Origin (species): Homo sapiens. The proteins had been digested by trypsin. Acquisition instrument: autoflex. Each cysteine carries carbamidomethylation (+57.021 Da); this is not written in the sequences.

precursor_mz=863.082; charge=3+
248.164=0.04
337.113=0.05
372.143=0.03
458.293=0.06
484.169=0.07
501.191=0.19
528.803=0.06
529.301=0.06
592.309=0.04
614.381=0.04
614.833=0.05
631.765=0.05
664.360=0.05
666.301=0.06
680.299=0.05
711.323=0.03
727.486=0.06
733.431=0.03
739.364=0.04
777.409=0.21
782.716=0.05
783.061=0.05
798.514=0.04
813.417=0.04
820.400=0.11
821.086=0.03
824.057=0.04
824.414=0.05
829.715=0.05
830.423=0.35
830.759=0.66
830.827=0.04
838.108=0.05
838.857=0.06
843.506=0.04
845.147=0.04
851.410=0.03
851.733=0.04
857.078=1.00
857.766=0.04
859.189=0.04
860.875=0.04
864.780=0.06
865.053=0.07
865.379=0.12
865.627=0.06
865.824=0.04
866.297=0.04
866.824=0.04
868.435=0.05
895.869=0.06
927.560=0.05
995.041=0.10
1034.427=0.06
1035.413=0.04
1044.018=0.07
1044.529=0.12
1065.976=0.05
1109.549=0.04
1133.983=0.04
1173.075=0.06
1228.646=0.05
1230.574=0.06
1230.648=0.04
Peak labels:
y2 +TK: 248.164
y4 +PL: 458.293
y6 +LR: 727.486
y7 +A: 798.514
y8 +E: 927.560
y9 2+ +E: 528.803
y11 +GD: 1228.646
y11 2+: 614.833
y12 2+ +V: 664.360
y14 2+ +PE: 777.409
y18 2+: 1044.018
y19 3+ +E: 739.364
b3 +ENQ: 372.143
b4 +E: 501.191
b6 +PL: 711.323
b8 +RS(ph): 1034.427
b11 2+ +PEV: 680.299
b14 2+ +GDE: 830.827
y18-H3PO4 2+: 995.041
b4-NH3: 484.169
p-H3PO4 3+: 830.423
p-H2O 3+: 857.078
y9 2+ isotope: 529.301
p-H3PO4 3+ isotope: 830.759
y18 2+ isotope: 1044.529
Best candidate: ENQEPLRS(ph)PEVGDEEALRPLTK
Chance of being right: 99%
Modified residues: phosphorylation on S8 | Backbone bonds with an ion: 12 of 21 | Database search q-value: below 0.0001